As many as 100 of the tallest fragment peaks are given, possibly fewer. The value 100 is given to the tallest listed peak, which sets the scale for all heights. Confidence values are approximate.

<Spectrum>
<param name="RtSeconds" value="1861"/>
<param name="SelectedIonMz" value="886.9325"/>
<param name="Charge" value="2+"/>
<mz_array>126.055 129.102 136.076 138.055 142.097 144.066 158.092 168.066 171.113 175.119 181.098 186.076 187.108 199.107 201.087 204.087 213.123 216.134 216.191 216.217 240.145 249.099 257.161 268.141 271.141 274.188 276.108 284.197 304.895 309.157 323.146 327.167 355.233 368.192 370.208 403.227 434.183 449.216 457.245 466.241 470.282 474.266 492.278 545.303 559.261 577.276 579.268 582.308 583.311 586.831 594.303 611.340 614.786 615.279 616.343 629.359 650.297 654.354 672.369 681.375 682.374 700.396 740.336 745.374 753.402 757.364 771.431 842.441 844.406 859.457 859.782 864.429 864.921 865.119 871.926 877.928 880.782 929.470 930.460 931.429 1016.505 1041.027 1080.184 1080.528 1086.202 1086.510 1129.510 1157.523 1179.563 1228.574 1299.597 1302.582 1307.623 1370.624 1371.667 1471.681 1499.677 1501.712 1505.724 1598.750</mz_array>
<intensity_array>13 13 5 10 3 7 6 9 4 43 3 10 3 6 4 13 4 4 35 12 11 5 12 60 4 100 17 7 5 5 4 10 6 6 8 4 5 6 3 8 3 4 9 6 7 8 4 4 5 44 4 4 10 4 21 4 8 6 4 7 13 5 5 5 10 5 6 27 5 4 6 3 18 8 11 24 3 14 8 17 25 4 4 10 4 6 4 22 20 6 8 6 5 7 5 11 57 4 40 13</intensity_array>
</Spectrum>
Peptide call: (pyro)-QRPTQYSSPEAAAEVR (confidence 99%)
Cleavages seen: 13 of 15 | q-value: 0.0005 | Protein's organism: Hermetia illucens | Stretches of unproven order: Q1-R2, P3-T4
Peak identities: 274.188: y_2, 268.141: b_2, 1499.677: b_14, 175.119: y_1, 1505.724: y_14, 842.441: y_8, 1016.505: y_10, 877.928: precursor-H2O^2, 1157.523: b_10, 616.343: y_6, 1179.563: y_11, 931.429: b_8, 929.470: y_9, 1598.750: b_15, 257.161: y_2-NH3, 1471.681: a_14, 240.145: a_2, 327.167: int(PTQ), 614.786: b_11^2, 577.276: b_5-NH3, 1299.597: b_12, 466.241: b_4, 650.297: b_12^2, 1370.624: b_13, 199.107: int(PT), 1228.574: b_11, 158.092: y_1-NH3, 545.303: y_5, 449.216: b_4-NH3, 844.406: b_7, 1307.623: y_12, 757.364: b_6, 740.336: b_6-NH3, 309.157: int(PTQ-H2O), 136.076: immonium Y, 745.374: y_7, 403.227: y_3, 171.113: int(PT-CO), 579.268: b_10^2, 474.266: y_4, 594.303: b_5, 201.087: int(EA), 181.098: int(PT-H2O), 457.245: y_4-NH3

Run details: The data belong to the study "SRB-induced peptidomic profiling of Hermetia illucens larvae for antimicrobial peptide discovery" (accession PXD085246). The origin of the sample is Hermetia illucens. The sample: material: whole larvae; time: fifth-instar larvae, 24 h after challenge; treatment: untreated control; extract: 8 M urea lysate, ultrafiltration filtrate (peptides). Enzyme: none (no digestion step). Instrument: Q Exactive HF-X (fragmentation by HCD).